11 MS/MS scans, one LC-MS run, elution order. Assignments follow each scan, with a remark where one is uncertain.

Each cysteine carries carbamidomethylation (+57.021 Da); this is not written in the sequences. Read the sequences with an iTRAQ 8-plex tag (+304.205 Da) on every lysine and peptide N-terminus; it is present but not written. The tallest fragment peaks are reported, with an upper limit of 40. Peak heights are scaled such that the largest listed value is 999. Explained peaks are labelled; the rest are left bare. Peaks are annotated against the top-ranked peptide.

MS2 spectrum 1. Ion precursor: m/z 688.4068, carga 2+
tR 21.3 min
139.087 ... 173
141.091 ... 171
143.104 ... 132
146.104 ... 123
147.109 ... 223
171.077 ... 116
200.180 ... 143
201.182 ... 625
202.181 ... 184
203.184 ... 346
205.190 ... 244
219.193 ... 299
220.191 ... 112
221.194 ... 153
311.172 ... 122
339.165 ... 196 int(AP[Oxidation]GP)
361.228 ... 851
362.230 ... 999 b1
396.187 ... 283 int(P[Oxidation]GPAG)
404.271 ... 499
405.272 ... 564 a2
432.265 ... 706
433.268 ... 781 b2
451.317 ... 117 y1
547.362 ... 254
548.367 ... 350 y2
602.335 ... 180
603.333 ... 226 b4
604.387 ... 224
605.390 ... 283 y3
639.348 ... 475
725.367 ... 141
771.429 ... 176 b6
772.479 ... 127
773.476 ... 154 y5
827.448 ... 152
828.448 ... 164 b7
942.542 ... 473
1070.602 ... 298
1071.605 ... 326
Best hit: GAP[Oxidation]GPAGPK (likely)

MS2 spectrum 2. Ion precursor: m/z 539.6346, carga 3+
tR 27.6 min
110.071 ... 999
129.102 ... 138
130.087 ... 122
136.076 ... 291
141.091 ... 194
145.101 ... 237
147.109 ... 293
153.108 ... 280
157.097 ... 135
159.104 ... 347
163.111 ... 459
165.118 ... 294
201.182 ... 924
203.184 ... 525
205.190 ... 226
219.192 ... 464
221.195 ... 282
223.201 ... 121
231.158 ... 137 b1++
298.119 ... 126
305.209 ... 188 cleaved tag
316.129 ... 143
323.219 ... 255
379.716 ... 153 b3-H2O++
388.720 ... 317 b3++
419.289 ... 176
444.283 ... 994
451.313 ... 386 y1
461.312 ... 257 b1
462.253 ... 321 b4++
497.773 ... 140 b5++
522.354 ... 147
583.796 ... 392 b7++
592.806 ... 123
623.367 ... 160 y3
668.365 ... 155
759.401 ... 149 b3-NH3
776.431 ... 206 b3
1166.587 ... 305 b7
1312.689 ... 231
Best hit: RPW[Dioxidation]FAGDK (very likely)

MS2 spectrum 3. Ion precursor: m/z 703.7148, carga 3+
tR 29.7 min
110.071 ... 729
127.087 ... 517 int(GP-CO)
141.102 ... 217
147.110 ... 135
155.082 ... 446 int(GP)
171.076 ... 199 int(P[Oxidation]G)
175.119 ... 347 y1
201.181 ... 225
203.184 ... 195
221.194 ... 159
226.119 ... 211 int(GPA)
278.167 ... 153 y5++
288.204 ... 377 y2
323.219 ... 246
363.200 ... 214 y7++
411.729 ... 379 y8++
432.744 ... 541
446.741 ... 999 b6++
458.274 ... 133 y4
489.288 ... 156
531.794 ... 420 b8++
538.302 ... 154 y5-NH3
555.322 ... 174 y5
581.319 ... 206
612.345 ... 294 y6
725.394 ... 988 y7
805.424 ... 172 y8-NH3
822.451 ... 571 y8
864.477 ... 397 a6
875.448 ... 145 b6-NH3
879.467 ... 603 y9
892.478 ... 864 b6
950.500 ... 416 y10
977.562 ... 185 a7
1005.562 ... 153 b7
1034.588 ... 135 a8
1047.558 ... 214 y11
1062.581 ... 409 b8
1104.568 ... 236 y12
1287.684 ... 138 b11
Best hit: RGSTGEIGPAGPP[Oxidation]GPP[Oxidation]GLR (likely)

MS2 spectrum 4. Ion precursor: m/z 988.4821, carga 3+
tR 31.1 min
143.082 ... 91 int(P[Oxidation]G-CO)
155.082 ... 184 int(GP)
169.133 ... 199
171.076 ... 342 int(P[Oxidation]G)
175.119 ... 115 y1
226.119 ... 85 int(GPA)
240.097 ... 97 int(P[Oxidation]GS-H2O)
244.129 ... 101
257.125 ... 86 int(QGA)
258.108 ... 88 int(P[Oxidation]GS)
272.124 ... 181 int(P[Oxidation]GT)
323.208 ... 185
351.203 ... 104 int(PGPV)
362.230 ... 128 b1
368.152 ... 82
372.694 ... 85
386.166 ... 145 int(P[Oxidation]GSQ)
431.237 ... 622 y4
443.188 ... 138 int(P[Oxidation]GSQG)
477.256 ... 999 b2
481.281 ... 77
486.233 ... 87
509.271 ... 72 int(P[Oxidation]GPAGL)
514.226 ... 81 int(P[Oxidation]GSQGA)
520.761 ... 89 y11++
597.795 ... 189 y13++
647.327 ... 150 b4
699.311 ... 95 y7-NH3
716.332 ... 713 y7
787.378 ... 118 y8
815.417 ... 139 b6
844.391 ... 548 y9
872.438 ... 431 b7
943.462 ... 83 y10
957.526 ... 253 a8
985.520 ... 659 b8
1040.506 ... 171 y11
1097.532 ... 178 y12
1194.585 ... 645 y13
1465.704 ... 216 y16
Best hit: GDP[Oxidation]GPAGLP[Oxidation]GSQGAP[Oxidation]GTPGPVGAP[Oxidation]GDAGQR (likely)

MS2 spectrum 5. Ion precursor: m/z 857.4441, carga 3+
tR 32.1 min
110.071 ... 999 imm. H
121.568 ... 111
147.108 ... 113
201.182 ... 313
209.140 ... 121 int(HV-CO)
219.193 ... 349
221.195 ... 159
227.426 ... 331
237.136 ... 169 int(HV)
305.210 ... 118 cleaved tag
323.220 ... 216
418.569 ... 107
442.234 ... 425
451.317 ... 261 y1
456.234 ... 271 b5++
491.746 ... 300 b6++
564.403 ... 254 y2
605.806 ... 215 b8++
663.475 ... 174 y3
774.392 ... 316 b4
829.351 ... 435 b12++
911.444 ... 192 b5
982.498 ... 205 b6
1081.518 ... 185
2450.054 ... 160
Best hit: Q[Ammonia-loss]QTEHAVEGDCDIHVLK (long shot); else QQ[Ammonia-loss]TEHAVEGDCDIHVLK (long shot)
The fragments leave the site open.

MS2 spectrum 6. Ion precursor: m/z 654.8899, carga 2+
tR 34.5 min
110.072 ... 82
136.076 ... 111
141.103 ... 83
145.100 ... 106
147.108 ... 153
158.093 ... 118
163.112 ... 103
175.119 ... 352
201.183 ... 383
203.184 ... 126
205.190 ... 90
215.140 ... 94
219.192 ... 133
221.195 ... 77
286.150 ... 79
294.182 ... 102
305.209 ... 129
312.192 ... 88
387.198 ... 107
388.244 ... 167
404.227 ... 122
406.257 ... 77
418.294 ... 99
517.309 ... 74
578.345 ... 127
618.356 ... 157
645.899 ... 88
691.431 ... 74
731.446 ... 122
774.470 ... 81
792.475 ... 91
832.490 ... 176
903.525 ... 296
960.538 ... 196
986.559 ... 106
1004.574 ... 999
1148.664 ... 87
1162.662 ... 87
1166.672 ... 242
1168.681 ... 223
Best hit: no confident match

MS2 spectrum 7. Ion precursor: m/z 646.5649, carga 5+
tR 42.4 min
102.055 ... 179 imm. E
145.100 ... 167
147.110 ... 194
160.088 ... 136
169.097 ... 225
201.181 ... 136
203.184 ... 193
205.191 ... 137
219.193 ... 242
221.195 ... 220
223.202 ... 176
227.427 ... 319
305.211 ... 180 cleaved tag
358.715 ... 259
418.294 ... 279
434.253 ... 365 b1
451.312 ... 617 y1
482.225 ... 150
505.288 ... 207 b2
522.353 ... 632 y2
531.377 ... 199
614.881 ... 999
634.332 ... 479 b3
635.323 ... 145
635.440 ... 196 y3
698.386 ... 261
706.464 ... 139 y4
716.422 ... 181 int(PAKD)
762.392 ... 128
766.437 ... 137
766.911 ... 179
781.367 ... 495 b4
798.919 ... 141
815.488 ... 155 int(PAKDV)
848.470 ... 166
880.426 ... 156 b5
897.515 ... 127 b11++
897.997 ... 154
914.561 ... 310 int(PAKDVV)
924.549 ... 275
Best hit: EAEM[Oxidation]VPAKDVVPATETEVALAK with an M+2 precursor (very likely)

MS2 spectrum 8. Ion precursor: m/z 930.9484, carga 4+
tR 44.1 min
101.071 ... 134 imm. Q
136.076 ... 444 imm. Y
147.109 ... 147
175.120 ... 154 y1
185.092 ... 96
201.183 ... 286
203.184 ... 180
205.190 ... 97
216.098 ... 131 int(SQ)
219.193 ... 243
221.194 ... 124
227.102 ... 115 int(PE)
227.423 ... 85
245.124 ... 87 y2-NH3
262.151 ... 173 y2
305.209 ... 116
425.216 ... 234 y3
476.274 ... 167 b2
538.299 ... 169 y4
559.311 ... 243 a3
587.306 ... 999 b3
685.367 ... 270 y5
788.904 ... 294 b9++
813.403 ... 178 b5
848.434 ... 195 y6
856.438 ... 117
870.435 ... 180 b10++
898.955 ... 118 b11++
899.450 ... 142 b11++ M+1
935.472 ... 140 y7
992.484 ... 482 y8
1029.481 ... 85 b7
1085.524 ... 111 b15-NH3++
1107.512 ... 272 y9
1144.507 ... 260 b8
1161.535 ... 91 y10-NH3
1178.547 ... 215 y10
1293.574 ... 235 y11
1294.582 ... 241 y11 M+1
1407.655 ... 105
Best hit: NGQ[Ammonia-loss]PESEDKYGTTTSQLDADGSYFLYSR (likely); else N[Ammonia-loss]GQPESEDKYGTTTSQLDADGSYFLYSR (long shot)
The fragments leave the site open.

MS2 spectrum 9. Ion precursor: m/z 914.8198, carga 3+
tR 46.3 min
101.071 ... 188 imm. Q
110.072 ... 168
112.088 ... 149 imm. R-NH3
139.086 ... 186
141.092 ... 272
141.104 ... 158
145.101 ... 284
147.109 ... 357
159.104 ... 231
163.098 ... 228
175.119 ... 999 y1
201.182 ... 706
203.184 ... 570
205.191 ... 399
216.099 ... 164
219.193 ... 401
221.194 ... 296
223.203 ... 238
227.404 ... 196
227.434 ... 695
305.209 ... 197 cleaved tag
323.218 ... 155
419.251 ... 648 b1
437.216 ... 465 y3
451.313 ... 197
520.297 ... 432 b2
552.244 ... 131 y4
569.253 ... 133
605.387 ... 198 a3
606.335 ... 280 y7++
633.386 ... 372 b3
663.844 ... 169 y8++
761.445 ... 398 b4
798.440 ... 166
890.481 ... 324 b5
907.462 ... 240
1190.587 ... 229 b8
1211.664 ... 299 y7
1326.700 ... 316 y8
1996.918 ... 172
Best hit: NTLQEANDILN[Deamidated]NLKDFDR (very likely)

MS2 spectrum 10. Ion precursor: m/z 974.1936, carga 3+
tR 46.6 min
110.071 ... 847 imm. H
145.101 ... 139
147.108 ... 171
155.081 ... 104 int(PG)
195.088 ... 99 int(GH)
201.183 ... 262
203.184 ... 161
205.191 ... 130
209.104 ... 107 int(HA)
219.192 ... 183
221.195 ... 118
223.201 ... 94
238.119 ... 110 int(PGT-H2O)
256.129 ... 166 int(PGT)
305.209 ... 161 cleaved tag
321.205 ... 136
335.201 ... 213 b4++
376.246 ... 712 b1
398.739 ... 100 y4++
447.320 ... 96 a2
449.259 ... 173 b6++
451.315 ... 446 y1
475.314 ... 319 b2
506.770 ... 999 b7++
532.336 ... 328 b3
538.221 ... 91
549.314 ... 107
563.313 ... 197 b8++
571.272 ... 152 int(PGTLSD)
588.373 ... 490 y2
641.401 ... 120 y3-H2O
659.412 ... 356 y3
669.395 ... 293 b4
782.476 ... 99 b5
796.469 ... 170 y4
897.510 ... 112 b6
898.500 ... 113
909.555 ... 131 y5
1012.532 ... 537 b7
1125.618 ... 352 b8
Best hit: AVGHLDDLPGTLSDLSDLHAHK with an M+1 precursor (near certain)

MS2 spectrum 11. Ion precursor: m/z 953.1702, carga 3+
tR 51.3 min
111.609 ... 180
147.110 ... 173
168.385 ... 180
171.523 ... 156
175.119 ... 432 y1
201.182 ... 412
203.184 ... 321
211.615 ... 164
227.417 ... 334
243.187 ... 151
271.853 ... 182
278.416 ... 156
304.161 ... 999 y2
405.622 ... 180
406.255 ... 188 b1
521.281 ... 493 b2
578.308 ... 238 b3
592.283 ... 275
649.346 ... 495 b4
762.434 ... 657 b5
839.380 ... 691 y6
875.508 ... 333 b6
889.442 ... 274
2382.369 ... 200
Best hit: TDGALLVNAMFFKPHWDER with an M+2 precursor (toss-up); else TDGALLVN[Deamidated]AMFFKPHWDER with an M+1 precursor (long shot)
A deamidated peptide is hard to tell from a heavier isotope of the unmodified one.

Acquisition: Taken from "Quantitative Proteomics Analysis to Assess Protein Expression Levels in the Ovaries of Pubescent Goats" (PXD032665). Organism: Capra hircus. Conditions of this sample: strain: Anhui white goat; material: ovary; itraq mix: prepubertal and pubertal ovaries. Protein cleavage by trypsin. MS/MS acquired on Q Exactive HF.